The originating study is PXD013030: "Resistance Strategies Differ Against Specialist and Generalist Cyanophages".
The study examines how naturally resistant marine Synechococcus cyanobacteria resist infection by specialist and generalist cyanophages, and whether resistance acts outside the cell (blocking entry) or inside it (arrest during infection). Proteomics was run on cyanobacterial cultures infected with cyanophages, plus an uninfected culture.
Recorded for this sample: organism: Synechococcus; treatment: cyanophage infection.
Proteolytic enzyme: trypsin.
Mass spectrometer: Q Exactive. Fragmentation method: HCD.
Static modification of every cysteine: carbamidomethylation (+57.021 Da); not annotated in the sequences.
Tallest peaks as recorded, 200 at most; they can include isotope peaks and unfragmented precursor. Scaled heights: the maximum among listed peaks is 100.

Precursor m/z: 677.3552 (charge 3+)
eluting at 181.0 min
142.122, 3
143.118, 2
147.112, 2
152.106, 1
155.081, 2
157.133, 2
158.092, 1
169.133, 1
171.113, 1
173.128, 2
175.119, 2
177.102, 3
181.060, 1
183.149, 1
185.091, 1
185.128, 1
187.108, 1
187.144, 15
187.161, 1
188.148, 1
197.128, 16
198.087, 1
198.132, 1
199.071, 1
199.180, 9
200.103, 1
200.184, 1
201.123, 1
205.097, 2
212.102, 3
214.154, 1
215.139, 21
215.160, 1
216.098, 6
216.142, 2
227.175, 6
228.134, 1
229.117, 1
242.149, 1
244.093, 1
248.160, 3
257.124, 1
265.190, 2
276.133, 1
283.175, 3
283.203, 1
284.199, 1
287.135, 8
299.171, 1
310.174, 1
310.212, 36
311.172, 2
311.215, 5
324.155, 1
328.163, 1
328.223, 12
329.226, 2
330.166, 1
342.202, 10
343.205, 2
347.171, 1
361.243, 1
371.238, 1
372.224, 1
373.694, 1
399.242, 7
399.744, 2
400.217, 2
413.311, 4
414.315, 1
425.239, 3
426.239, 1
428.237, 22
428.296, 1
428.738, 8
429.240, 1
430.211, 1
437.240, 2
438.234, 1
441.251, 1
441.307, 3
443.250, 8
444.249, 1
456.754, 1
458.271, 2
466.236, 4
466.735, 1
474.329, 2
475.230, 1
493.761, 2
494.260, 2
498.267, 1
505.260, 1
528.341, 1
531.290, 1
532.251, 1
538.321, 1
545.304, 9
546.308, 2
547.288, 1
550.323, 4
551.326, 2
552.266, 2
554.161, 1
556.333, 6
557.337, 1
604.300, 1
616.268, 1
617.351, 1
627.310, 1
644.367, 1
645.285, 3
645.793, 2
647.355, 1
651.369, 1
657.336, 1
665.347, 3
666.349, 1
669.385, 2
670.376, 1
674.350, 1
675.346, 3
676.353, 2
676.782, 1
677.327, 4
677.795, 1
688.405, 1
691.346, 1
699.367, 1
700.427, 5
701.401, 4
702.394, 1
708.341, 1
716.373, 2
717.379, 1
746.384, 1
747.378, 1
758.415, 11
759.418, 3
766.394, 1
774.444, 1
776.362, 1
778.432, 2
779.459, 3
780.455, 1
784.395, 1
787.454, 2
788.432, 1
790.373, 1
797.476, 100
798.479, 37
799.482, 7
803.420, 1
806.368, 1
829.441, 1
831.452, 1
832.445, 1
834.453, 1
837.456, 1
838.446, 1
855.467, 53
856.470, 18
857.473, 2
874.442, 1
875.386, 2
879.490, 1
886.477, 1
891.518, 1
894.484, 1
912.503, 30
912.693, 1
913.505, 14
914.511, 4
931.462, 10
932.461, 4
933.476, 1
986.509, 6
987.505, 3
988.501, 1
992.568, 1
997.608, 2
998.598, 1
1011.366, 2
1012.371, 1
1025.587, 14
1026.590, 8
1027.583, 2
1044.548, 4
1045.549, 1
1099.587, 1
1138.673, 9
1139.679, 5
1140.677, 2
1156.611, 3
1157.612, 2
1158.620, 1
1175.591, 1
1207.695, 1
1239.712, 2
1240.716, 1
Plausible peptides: {"SQAIFGAAQGLMPGGVSSPVR": 0.99}
Modifications: none | Molecular formula: C88H144N26O27S | Theoretical neutral mass: 2029.0415 Da | Explained intensity: 28% | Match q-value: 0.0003 | Residues the ladder does not order: S1-Q2, G6-A7, P19-V20
Labelled peaks: 175.119 = y1 | 371.238 = y3 | 458.271 = y4 | 545.304 = y5 | 644.367 = y6 | 758.415 = y8 | 855.467 = y9 | 428.237 = y9++ | 986.509 = y10 | 493.761 = y10++ | 1099.587 = y11 | 1156.611 = y12 | 216.098 = b2 | 287.135 = b3 | 400.217 = b4 | 547.288 = b5 | 675.346 = b7 | 746.384 = b8 | 874.442 = b9 | 931.462 = b10 | 1044.548 = b11 | 1175.591 = b12 | 158.092 = y1-NH3 | 837.456 = y9-H2O | 838.446 = y9-NH3 | 198.087 = b2-H2O | 199.071 = b2-NH3 | 657.336 = b7-H2O | 372.224 = a4 | 647.355 = a7 | 200.103 = GAA internal | 212.102 = PGG internal | 257.124 = AQG internal | 276.133 = FGA internal | 299.171 = QGL internal | 311.172 = PGGV internal | 328.163 = GAAQ internal | 347.171 = FGAA internal | 430.211 = QGLM internal | 428.738 = y9++ 13C | 429.240 = y9++ 13C2 | 494.260 = y10++ 13C | 546.308 = y5 13C | 676.353 = b7 13C | 759.418 = y8 13C | 856.470 = y9 13C | 857.473 = y9 13C2 | 932.461 = b10 13C | 987.505 = y10 13C | 988.501 = y10 13C2 | 1045.549 = b11 13C | 1157.612 = y12 13C | 1158.620 = y12 13C2